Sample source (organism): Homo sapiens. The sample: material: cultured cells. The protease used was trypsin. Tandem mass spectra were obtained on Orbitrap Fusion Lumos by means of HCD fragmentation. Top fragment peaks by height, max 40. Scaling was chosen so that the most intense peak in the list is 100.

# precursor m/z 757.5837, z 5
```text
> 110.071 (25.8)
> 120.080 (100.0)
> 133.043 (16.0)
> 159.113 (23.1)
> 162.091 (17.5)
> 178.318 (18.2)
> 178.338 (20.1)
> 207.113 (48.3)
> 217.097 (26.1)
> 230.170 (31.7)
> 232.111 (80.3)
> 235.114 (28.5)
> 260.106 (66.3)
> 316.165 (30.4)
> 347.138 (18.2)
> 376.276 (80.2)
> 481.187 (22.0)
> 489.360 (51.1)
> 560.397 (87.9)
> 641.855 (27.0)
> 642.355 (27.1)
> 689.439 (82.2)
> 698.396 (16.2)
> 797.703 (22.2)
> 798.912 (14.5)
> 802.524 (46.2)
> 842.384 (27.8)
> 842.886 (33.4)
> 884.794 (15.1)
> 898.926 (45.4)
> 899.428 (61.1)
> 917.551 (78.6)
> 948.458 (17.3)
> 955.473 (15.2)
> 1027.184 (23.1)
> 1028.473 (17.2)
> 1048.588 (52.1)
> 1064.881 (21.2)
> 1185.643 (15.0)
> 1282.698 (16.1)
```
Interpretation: FSVC[Carbamidomethyl]VLGDQQHC[Carbamidomethyl]DEAK[TMT6plex]AVDIPHMDIEALK[TMT6plex] (strong, 90%)
Elemental formula: C158[13C]8H265N41[15N]2O51S3 | Explained intensity: 71% | Cleavages seen: 10 of 28 | Measured neutral mass: 3782.882 Da | Stretches of unproven order: F1-D19
Matched peaks: 376.276 -> y(1) +K[TMT6plex], 489.360 -> y(2) +L, 560.397 -> y(3) +A, 689.439 -> y(4) +E, 802.524 -> y(5) +I, 917.551 -> y(6) +D, 1048.588 -> y(7) +M, 1185.643 -> y(8) +H, 1282.698 -> y(9) +P, 641.855 -> y(9)++, 698.396 -> y(10)++ +I, 217.097 -> b(2)-H2O, 316.165 -> b(3)-H2O, 207.113 -> a(2), 232.111 -> internal-VC[Carbamidomethyl]-CO, 260.106 -> internal-VC[Carbamidomethyl], 347.138 -> internal-SVC[Carbamidomethyl], 481.187 -> internal-PHMD, 110.071 -> imm H, 120.080 -> imm F, 133.043 -> imm C(cam), 230.170 -> cleaved tag, 642.355 -> y(9)++ isotope